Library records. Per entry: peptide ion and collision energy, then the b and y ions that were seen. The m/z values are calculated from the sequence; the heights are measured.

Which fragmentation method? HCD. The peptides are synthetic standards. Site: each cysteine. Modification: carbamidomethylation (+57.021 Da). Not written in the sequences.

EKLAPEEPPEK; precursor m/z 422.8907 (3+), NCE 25
147.113	7	y1
187.108	1	y3²⁺
221.637	1	b4²⁺
235.634	45	y4²⁺
258.145	5	b2
270.163	1	b5²⁺
276.155	3	y2
300.155	1	y5²⁺
334.684	1	b6²⁺
371.229	2	b3
373.208	25	y3
399.206	2	b7²⁺
413.203	23	y7²⁺
442.266	12	b4
447.732	1	b8²⁺
448.722	1	y8²⁺
470.261	100	y4
539.319	2	b5
560.780	1	b10²⁺
569.311	1	y10²⁺
599.304	12	y5
668.361	10	b6
728.346	6	y6
797.404	3	b7
825.399	2	y7

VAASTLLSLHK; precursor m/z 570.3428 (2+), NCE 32
147.113	12	y1
171.113	100	b2
242.150	27	b3
284.172	30	y2
329.182	5	b4
355.732	2	y6²⁺
397.256	18	y3
406.255	6	y7²⁺
430.230	2	b5
449.771	17	y8²⁺
484.288	33	y4
485.290	30	y9²⁺
520.809	21	y10²⁺
543.314	2	b6
597.372	40	y5
656.398	1	b7
710.456	29	y6
811.504	32	y7
898.536	50	y8
969.573	75	y9
993.573	2	b10
1040.610	24	y10

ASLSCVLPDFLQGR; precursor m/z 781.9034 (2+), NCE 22
175.119	1	y1
232.140	4	y2
272.160	2	b3
359.193	5	b4
360.199	4	y3
473.283	3	y4
519.223	3	b5
602.811	3	y10²⁺
618.292	13	b6
620.352	3	y5
646.327	7	y11²⁺
702.869	6	y12²⁺
731.376	23	b7
735.378	2	y6
828.428	1	b8
832.431	100	y7
943.455	1	b9
945.515	37	y8
1044.584	15	y9
1090.524	2	b10
1203.608	2	b11
1204.614	11	y10
1291.646	6	y11
1331.666	2	b12

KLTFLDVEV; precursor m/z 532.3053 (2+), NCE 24
118.086	48	y1
242.186	3	b2
247.129	13	y2
343.234	3	b3
473.766	8	b8²⁺
490.302	3	b4
603.386	15	b5
718.413	35	b6
817.482	67	b7
946.524	100	b8

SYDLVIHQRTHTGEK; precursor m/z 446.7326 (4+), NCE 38
147.113	91	y1
251.103	34	b2
333.177	30	y3
434.225	43	y4
435.906	12	y11³⁺
478.745	16	b8²⁺
478.749	16	y8²⁺
547.279	100	y9²⁺
566.297	14	y14³⁺
603.821	66	y10²⁺
653.355	56	y11²⁺
767.410	16	y13²⁺
828.425	20	b7
956.484	24	b8
956.491	24	y8
1093.550	14	y9

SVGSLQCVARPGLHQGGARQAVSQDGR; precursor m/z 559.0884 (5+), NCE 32
175.119	11	y1
187.108	36	b2
232.140	34	y2
238.117	5	y4²⁺
244.129	5	b3
430.715	8	y8²⁺
488.258	5	b14³⁺
489.578	11	y14³⁺
527.273	8	y15³⁺
578.631	6	y17³⁺
601.305	21	y12²⁺
630.665	6	y18³⁺
654.344	25	y19³⁺
661.326	5	y6
665.335	24	y13²⁺
687.357	30	b20³⁺
687.367	30	y20³⁺
733.864	6	y14²⁺
740.710	100	y21³⁺
783.396	59	y22³⁺
790.406	7	y15²⁺
860.422	11	y8
867.443	8	y17²⁺

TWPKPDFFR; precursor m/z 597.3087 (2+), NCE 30
175.119	4	y1
288.134	27	b2
341.171	2	y5²⁺
405.219	6	y6²⁺
453.745	47	y7²⁺
469.256	11	y3
546.785	6	y8²⁺
584.283	1	y4
681.336	77	y5
725.362	1	b6
809.430	7	y6
906.483	100	y7

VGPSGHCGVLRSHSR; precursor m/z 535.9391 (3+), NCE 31
157.097	10	b2
175.119	3	y1
254.150	1	b3
321.675	1	y5²⁺
378.217	1	y6²⁺
398.203	1	b5
399.210	1	y3
456.262	5	y8²⁺
486.242	2	y4
535.262	1	b6
536.277	100	y9²⁺
560.788	1	b11²⁺
604.304	1	b12²⁺
604.807	19	y10²⁺
633.318	39	y11²⁺
676.834	54	y12²⁺
695.293	1	b7
716.349	2	b14²⁺
725.360	35	y13²⁺
753.871	38	y14²⁺

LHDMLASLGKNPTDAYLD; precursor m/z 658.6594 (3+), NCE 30
134.045	34	y1
247.129	89	y2
251.150	47	b2
366.177	23	b3
384.689	5	b7²⁺
497.218	17	b4
590.811	8	b11²⁺
610.302	33	b5
639.337	6	b12²⁺
681.339	47	b6
689.861	8	b13²⁺
747.375	44	b14²⁺
768.371	26	b7
782.893	100	b15²⁺
804.901	26	y15²⁺
864.425	43	b16²⁺
881.455	23	b8
938.476	13	b9
1180.614	9	b11

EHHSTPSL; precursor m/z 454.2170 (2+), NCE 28
110.071	4	imm(H)
132.102	52	y1
219.134	22	y2
267.109	14	b2
296.627	4	b5²⁺
316.187	100	y3
345.154	12	b6²⁺
388.670	25	b7²⁺
404.168	31	b3
417.234	6	y4
491.200	19	b4
592.247	57	b5
776.332	27	b7

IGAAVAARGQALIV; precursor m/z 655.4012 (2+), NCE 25
118.086	1	y1
171.113	5	b2
231.170	37	y2
242.150	10	b3
313.187	13	b4
344.254	3	y3
412.255	12	b5
415.292	2	y4
448.259	10	b10²⁺
483.293	7	b6
483.778	100	b11²⁺
540.320	91	b12²⁺
543.350	1	y5
554.330	1	b7
596.862	19	b13²⁺
598.859	1	y13²⁺
600.372	1	y6
710.431	6	b8
756.473	3	y7
767.452	3	b9
827.510	8	y8
895.511	8	b10
898.547	20	y9
966.548	26	b11
997.615	8	y10
1068.652	3	y11
1079.632	56	b12
1139.690	1	y12
1192.716	2	b13
1196.711	2	y13

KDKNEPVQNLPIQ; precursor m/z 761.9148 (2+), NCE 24
147.076	22	y1
244.129	3	b2
260.160	4	y2
357.213	100	y3
372.224	3	b3
470.297	9	y4
486.267	2	b4
527.270	3	b9²⁺
583.812	15	b10²⁺
615.310	21	b5
632.338	19	b11²⁺
640.354	1	y11²⁺
688.880	49	b12²⁺
697.867	2	y12²⁺
712.399	5	y6
811.431	8	b7
908.520	9	y8
939.489	6	b8
1037.563	1	y9
1053.532	5	b9
1151.605	1	y10
1166.616	48	b10
1263.669	1	b11
1279.700	1	y11
1376.753	2	b12
1394.727	1	y12